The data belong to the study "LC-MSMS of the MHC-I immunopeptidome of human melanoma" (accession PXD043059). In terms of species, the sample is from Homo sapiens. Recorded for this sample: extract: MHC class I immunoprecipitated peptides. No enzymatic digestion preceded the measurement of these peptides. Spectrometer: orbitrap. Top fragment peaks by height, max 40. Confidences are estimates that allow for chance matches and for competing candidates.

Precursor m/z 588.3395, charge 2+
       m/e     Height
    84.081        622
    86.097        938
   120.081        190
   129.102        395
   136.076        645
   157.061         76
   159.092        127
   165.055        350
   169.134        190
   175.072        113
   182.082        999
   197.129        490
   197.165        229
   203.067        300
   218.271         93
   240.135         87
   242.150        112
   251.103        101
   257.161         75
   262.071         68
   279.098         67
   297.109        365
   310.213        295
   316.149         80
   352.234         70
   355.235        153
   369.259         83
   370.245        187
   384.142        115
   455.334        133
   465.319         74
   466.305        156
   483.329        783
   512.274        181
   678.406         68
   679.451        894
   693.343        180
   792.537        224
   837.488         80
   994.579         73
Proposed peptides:
1. KQLIPVISDY | 99%
Modifications: none; Formula: C55H90N12O16; Calculated monoisotopic mass: 1174.6598 Da; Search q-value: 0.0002; Neutral mass: 1174.664 Da
Interpreted peaks:
| m/z | ion |
|---|---|
| 182.082 | y1+ |
| 297.109 | y2+ |
| 384.142 | y3+ |
| 693.343 | y6+ |
| 257.161 | b2+ |
| 370.245 | b3+ |
| 483.329 | b4+ |
| 679.451 | b6+ |
| 792.537 | b7+ |
| 279.098 | y2-H2O+ |
| 240.135 | b2-NH3+ |
| 352.234 | b3-H2O+ |
| 465.319 | b4-H2O+ |
| 466.305 | b4-NH3+ |
| 455.334 | a4+ |
| 169.134 | internal PV-CO |
| 175.072 | internal SD-CO |
| 197.129 | internal PV |
| 203.067 | internal SD |
| 242.150 | internal QL |
| 310.213 | internal IPV |
| 316.149 | internal ISD |
| 355.235 | internal QLI |
| 512.274 | internal PVISD |
| 84.081 | Imm-K-NH3 |
| 86.097 | Imm-L/I |
| 136.076 | Imm-Y |